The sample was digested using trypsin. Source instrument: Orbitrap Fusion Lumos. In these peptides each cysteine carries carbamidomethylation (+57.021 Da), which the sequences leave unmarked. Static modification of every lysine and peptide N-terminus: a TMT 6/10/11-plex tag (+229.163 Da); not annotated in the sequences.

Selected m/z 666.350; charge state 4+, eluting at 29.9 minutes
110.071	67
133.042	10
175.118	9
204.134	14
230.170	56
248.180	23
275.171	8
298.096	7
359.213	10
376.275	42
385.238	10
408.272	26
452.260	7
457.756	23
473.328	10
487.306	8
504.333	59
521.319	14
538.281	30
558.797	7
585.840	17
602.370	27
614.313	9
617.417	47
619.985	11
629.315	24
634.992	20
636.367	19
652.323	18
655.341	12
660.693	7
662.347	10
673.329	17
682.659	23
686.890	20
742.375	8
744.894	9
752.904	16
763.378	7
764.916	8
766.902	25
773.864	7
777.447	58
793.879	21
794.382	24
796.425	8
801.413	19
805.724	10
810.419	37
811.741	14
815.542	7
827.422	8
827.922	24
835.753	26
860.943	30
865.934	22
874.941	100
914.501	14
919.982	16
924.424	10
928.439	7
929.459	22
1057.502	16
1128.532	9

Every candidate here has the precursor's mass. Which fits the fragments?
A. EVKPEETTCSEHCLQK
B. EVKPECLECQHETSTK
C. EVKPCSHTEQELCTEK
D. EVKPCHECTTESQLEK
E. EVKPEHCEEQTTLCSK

Option A. Count the b and y ions that match: 19 for A, 6 for B, 6 for C, 5 for D and 6 for E.

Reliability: almost certain
Fragment ions: 874.94 = b11++, 110.07 = immonium H, 504.33 = y2, 777.45 = y4, 230.17 = intact tag, 617.42 = y3, 376.28 = y1, 810.42 = b10++, 408.27 = b3++, 766.90 = b9++, 629.32 = b12+++, 457.76 = y5++, 682.66 = b13+++, 865.93 = b11-H2O++, 686.89 = b8++, 801.41 = b10-H2O++, 636.37 = b7++, 585.84 = b6++, 521.32 = b5++, 914.50 = y5, 924.42 = y13++, 133.04 = immonium C(cam), 359.21 = b1, 487.31 = y2-NH3, 298.10 = HC internal, 815.54 = b3